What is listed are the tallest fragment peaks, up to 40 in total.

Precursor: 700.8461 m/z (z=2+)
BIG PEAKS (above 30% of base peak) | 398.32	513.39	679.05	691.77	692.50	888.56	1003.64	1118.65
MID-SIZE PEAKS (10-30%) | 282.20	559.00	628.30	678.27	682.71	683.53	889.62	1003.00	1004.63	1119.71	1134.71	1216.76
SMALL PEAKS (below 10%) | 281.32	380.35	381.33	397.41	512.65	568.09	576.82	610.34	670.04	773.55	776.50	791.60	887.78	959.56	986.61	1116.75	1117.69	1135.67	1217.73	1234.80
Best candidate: TFMNLR[+10.0083]DDVNR[+10.0083]
Assignment confidence: almost certain
Could also be: none close
Molecular formula: C45[13C]12H93N11[15N]8O19S
Calculated monoisotopic mass: 1399.6781 Da
Share of listed intensity explained: 59%
Cleavages seen: 5 of 10
Protein: Isoleucine--tRNA ligase (ileS, A6QG93)
Neutral mass: 1399.678 Da
Fragment assignments:
281.32  y2-H2O
282.20  y2-NH3
381.33  y3-NH3
398.32  y3
513.39  y4
568.09  y9-H2O++
576.82  y9++
610.34  y5-H2O
628.30  y5
691.77  precursor-H2O++
773.55  b6
776.50  y6-H2O
888.56  b7
889.62  b7 M+1
986.61  b8-NH3
1003.64  b8
1004.63  b8 M+1
1134.71  y9-H2O
1216.76  b10
1217.73  b10 M+1

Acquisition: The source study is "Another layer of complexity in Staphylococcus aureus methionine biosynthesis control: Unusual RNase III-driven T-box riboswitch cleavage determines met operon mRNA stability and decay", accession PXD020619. Sample source (organism): Staphylococcus aureus subsp. aureus str. Newman. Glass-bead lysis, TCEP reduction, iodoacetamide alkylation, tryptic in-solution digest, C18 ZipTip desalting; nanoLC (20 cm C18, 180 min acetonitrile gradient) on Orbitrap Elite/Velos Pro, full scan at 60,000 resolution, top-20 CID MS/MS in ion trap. Experimental condition: strain: Newman; material: cells; medium: chemically defined medium without methionine; treatment: methionine addition after methionine deprivation; dose: 10 mM methionine. The proteins underwent trypsin digestion. Fragment tolerance: 0.5 m/z.